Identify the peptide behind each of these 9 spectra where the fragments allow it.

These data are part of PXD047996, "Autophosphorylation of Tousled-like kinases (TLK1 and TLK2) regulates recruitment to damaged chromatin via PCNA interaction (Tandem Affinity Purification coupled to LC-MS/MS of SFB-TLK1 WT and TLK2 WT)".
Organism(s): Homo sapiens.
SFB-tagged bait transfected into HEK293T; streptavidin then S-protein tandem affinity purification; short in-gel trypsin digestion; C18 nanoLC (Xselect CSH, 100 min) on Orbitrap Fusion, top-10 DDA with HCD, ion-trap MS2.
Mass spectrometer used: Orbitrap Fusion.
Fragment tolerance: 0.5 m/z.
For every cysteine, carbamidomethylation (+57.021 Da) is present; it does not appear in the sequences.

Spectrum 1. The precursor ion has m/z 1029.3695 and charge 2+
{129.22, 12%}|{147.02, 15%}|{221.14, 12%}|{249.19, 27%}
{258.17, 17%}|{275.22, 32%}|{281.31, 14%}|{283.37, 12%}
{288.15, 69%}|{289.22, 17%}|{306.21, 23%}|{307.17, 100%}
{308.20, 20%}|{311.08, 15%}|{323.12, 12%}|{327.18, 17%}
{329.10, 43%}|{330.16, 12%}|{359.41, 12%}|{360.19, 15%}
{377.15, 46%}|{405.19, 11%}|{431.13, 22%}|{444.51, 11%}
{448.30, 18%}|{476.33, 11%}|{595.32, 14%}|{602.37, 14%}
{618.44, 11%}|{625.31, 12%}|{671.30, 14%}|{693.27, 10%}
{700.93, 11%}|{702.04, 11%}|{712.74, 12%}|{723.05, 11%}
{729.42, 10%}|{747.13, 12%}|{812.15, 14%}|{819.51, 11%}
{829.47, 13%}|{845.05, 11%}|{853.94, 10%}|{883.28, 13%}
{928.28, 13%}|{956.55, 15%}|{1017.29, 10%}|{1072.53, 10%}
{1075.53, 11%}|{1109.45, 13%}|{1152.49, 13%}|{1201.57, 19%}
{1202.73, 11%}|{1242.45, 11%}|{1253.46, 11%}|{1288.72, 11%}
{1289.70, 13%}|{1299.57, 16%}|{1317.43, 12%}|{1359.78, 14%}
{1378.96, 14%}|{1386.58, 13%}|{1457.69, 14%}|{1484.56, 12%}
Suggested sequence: FTGVAS(+79.97)GSTGST(+79.97)GSCS(+79.97)VGAK
Conf.: 0.15
Alternative assignments: FTGVAS(+79.97)GSTGS(+79.97)TGSCS(+79.97)VGAK, probability 0.15; FTGVAS(+79.97)GSTGST(+79.97)GS(+79.97)CSVGAK, probability 0.10; FTGVAS(+79.97)GSTGS(+79.97)TGS(+79.97)CSVGAK, probability 0.05
The fragments leave the site open.
What each peak is, taking the likeliest candidate:
b3-H2O: 288.15
a4: 377.15
y3: 275.22
b2: 249.19
b3: 306.21
a5: 448.30
y3-NH3: 258.17
y1: 147.02
b7-H3PO4: 602.37
y11-H2O: 1152.49
y9-H3PO4: 928.28
y14-H3PO4: 1317.43
b6-H2O: 625.31
y1-H2O: 129.22
y15-H3PO4: 1484.56
a2: 221.14
b5: 476.33
b4: 405.19
y11-H3PO4: 1072.53

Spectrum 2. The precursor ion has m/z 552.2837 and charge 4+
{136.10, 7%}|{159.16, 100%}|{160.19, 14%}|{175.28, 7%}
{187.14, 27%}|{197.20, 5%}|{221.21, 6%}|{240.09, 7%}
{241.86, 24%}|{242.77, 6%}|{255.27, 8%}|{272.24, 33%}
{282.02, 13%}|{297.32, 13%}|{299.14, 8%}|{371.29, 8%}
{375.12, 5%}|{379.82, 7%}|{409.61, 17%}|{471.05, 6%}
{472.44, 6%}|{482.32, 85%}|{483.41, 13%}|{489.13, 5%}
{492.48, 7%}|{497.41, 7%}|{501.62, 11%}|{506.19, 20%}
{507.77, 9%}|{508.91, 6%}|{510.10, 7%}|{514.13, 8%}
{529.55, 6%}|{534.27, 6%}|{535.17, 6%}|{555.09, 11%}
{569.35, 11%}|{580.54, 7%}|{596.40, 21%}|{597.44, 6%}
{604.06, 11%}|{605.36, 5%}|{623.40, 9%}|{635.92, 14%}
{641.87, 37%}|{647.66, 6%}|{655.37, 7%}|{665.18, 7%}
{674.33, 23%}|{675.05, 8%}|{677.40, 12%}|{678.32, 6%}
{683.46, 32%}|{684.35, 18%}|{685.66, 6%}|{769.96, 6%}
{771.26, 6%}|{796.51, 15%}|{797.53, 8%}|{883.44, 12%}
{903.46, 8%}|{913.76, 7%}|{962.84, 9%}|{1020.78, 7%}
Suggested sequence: SVPPVARSS(+79.97)PQHSLSNPLPR
Conf.: 0.85
Alternative assignments: SVPPVARS(+79.97)SPQHSLSNPLPR, probability 0.15
The fragments leave the site open.
Precursor mass error: +0.1 ppm
What each peak is, taking the likeliest candidate:
a2: 159.16
y4: 482.32
y17^3: 641.87
y2: 272.24
y6: 683.46
b2: 187.14
y4^2: 241.86
y18^3: 674.33
y5: 596.40
y6 isotope: 684.35
y7: 796.51
y4 isotope: 483.41
y8: 883.44
y11^2: 623.40
y2-NH3: 255.27
y7 isotope: 797.53
y1: 175.28
y5 isotope: 597.44

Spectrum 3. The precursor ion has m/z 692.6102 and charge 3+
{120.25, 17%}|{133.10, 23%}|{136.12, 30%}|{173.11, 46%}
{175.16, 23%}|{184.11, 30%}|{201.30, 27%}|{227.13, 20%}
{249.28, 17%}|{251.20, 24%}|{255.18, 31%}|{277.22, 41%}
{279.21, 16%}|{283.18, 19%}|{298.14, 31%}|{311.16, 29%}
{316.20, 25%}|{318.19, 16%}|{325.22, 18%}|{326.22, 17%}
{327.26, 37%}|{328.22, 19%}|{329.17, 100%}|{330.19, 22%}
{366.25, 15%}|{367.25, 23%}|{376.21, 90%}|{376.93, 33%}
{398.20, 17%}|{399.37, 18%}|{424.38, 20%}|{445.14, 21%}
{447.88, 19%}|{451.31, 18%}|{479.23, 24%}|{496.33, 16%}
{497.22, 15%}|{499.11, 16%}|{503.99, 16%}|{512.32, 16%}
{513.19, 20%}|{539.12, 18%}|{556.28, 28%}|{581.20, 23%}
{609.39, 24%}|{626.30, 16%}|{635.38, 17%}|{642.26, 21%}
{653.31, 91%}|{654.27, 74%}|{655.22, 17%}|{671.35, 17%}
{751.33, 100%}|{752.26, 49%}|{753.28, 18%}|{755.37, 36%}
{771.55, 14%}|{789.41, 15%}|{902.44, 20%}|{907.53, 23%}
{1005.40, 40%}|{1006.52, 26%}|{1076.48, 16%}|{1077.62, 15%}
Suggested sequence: ISDYFEFAGGS(+79.97)APGTS(+79.97)PGR
Conf.: 0.98
Precursor mass error: +0.6 ppm
What each peak is:
y7: 751.33
y3: 329.17
y7-H3PO4: 653.31
y7^2: 376.21
y6: 654.27
y7 isotope: 752.26
a2: 173.11
y11-H3PO4: 1005.40
y7-H3PO4^2: 327.26
b6: 755.37
b3-H2O: 298.14
imm. Y: 136.12
y3-H2O: 311.16
y6-H3PO4: 556.28
y11-H3PO4 isotope: 1006.52
b3: 316.20
b4: 479.23
y1: 175.16
b7: 902.44
y4-H3PO4: 398.20
y6 isotope: 655.22
y12-H3PO4: 1076.48
b5: 626.30
y4: 496.33

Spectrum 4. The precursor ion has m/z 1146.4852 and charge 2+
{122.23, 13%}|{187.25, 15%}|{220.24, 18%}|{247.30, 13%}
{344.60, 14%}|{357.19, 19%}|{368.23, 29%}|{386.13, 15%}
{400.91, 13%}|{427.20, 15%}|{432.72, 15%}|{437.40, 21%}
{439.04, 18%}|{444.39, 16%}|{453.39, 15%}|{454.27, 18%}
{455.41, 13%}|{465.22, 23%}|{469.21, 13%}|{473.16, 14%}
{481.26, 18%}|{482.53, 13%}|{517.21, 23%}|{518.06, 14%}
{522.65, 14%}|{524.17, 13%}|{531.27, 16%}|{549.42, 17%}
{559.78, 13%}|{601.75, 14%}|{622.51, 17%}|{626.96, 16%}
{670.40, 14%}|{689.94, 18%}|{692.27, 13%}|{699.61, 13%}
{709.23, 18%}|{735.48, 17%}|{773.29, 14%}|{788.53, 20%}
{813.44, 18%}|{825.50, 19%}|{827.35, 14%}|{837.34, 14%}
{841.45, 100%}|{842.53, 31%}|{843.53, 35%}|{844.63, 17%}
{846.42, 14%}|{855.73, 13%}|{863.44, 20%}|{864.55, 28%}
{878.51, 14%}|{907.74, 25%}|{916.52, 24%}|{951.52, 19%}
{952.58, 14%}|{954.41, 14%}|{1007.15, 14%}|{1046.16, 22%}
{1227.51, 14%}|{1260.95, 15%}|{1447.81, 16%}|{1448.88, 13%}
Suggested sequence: unassigned

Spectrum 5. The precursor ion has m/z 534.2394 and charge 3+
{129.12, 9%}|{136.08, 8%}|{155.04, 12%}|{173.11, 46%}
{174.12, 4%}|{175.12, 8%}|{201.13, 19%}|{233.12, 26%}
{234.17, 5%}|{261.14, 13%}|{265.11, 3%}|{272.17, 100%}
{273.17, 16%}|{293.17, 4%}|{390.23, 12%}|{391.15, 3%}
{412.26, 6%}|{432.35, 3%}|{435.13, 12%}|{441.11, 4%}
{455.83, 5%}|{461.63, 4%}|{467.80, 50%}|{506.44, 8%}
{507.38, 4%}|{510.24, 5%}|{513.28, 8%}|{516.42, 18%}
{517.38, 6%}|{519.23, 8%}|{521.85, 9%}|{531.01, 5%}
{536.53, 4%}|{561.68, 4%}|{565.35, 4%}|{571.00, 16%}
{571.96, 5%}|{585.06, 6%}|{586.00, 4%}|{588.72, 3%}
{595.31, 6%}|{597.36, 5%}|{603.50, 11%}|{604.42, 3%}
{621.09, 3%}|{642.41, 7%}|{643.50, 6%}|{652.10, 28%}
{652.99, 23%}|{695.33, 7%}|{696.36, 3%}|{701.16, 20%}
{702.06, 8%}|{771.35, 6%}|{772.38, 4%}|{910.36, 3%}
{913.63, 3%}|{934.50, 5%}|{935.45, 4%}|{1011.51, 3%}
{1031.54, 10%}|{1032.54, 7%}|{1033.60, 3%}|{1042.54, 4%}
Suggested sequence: AEPYETSQGKGT(+79.97)PR
Conf.: 0.99
Precursor mass error: +2.1 ppm
What each peak is:
y2: 272.17
y12^3: 467.80
a2: 173.11
y12-H3PO4^2 or y11^2: 652.10
y12^2: 701.16
b2: 201.13
y10^2: 571.00
y3-H2O or y12-H3PO4^3: 435.13
y11-H3PO4^2: 603.50
y10-H3PO4^2: 521.85
y1: 175.12
y9^2: 506.44
imm. Y: 136.08
y6: 695.33
y6-H3PO4: 597.36
y8^2: 455.83
y4: 510.24
y10-H3PO4: 1042.54
y9: 1011.51
y8: 910.36
y9-H3PO4: 913.63
y6 isotope: 696.36

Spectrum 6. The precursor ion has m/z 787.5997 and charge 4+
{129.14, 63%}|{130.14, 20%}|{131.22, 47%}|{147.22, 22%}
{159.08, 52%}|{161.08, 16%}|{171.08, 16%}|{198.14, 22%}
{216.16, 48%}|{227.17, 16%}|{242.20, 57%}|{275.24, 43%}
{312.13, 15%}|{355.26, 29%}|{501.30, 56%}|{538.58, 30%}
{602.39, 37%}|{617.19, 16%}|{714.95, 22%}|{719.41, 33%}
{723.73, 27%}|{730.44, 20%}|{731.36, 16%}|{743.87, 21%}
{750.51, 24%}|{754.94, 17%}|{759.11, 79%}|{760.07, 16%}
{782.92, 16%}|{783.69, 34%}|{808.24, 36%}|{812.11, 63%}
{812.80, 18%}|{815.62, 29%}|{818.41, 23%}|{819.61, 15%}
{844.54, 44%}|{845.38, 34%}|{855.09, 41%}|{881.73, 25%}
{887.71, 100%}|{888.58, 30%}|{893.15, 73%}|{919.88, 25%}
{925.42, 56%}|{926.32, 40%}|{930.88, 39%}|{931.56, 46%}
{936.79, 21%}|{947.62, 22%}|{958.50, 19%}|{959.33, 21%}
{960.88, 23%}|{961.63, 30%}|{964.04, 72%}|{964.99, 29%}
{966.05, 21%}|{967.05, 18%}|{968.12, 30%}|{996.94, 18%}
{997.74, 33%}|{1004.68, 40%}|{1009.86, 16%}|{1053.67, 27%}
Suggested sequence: ASTNNESSNHSFGSLGSLS(+79.97)DKESETPEKK
Conf.: 0.50
Alternative assignments: ASTNNESSNHSFGSLGS(+79.97)LSDKESETPEKK, probability 0.45
The fragments leave the site open.
What each peak is, taking the likeliest candidate:
y24^3 or y17-H3PO4^2: 887.71
y1-H2O: 129.14
y4: 501.30
b2: 159.08
a2: 131.22
y23^3: 844.54
y2: 275.24
y19-H3PO4^2: 1004.68
y5: 602.39
y14^2: 808.24
y9^2: 538.58
y15-H3PO4^2 or y22^3: 815.62
y19^2: 1053.67
y7: 818.41
y1: 147.22
y8: 947.62
y17^2: 936.79
y13-H3PO4^2: 730.44
b6: 617.19
y18^2: 1009.86
y7 isotope: 819.61

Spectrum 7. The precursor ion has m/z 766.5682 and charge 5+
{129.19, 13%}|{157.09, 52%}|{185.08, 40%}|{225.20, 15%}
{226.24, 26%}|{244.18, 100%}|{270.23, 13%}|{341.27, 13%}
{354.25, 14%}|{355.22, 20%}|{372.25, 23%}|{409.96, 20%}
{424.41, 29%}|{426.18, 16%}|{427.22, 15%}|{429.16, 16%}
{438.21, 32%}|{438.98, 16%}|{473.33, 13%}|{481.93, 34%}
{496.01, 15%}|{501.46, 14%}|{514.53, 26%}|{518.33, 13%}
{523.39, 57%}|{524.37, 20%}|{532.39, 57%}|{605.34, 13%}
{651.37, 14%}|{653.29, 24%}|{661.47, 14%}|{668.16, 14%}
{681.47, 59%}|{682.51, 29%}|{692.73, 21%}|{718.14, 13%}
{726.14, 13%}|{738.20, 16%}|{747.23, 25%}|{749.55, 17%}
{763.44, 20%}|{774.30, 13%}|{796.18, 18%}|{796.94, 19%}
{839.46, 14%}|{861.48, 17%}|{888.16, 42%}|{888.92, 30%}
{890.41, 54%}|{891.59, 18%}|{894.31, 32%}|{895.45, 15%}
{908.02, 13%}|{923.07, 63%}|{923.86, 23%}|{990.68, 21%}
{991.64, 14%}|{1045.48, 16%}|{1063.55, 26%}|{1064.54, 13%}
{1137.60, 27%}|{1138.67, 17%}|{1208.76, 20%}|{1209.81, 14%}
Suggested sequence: SPQNSHSHSTPSSSVRPNS(+79.97)PSPTALAFGDHPIVQPK
Conf.: 0.55
Alternative assignments: SPQNSHSHSTPSSS(+79.97)VRPNSPSPTALAFGDHPIVQPK, probability 0.15; SPQNSHSHSTPSS(+79.97)SVRPNSPSPTALAFGDHPIVQPK, probability 0.15; SPQNSHSHSTPS(+79.97)SSVRPNSPSPTALAFGDHPIVQPK, probability 0.10
The fragments leave the site open.
What each peak is, taking the likeliest candidate:
y2: 244.18
y6: 681.47
b10^2: 532.39
y25^3 or y26-H3PO4^3: 890.41
a2: 157.09
y17^2: 888.16
b2: 185.08
b9^2: 481.93
b8^2: 438.21
y6 isotope: 682.51
y10: 1137.60
b10: 1063.55
y3: 372.25
y9: 990.68
y11: 1208.76
y7^2: 409.96
y3-NH3: 355.22
y15^2: 796.18
y10 isotope: 1138.67
b10-H2O: 1045.48
y9^2: 496.01
y12^2: 661.47
y9 isotope: 991.64
b6: 651.37
y3-H2O: 354.25
y11 isotope: 1209.81
b10 isotope: 1064.54
y6^2: 341.27

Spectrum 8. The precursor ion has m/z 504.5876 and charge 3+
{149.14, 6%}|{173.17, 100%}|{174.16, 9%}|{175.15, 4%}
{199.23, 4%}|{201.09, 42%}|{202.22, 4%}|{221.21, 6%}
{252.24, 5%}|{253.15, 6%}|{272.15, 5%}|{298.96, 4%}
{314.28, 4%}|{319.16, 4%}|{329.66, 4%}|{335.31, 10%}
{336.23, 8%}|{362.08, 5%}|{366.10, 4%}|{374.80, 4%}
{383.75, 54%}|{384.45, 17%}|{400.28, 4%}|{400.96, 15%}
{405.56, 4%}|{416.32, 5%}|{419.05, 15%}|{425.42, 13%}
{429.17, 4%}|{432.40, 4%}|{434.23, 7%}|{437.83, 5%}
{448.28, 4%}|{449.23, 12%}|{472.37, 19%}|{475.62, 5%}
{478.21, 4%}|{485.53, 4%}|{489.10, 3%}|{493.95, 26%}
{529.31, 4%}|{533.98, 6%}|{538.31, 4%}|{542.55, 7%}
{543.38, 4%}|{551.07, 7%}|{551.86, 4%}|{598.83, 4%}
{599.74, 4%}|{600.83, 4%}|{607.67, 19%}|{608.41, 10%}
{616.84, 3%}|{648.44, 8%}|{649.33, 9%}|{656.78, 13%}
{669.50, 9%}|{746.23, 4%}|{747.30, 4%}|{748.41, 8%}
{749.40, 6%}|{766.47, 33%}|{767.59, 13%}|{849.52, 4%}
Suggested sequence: SLLNHT(+79.97)PPSGRPR
Conf.: 0.99
Precursor mass error: +0.3 ppm
What each peak is:
a2: 173.17
y7^2: 383.75
b2: 201.09
y7: 766.47
b10-H3PO4^2 or y9-H3PO4^2: 493.95
precursor-H3PO4^3: 472.37
y11-H3PO4^2: 607.67
y7 isotope: 767.59
y8-H3PO4^2: 425.42
y11^2: 656.78
y6^2: 335.31
y6 or b12^2: 669.50
b6-H3PO4: 648.44
y2: 272.15
b6: 746.23
b3: 314.28
y8-H3PO4: 849.52

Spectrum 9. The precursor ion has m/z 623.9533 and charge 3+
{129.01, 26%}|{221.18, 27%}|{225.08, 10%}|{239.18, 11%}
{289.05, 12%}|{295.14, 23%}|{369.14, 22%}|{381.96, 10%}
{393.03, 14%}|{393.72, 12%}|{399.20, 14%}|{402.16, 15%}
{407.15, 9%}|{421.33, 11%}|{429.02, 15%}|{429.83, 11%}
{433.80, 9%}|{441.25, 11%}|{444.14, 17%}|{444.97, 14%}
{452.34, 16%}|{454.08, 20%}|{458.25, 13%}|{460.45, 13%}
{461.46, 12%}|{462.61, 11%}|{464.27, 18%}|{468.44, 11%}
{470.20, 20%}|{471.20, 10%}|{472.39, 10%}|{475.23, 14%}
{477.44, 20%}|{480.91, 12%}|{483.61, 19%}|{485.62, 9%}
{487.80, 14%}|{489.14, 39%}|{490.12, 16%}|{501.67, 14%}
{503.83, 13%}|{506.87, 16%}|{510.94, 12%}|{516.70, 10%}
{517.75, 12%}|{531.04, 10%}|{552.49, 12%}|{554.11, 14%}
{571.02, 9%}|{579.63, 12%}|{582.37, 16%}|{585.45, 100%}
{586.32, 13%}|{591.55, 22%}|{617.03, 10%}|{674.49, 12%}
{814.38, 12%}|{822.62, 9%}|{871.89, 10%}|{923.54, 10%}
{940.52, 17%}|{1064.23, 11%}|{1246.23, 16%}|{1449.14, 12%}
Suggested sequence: KAENQNES(+79.97)SQGKSIGGR
Conf.: 0.70
Alternative assignments: KAENQNESS(+79.97)QGKSIGGR, probability 0.30
The fragments leave the site open.
What each peak is, taking the likeliest candidate:
y5: 489.14
precursor-H3PO4^3: 591.55
y5 isotope: 490.12
y4: 402.16
b7: 814.38
y7: 674.49
y3: 289.05
y16-H3PO4^2: 822.62
b9-H3PO4^2: 485.62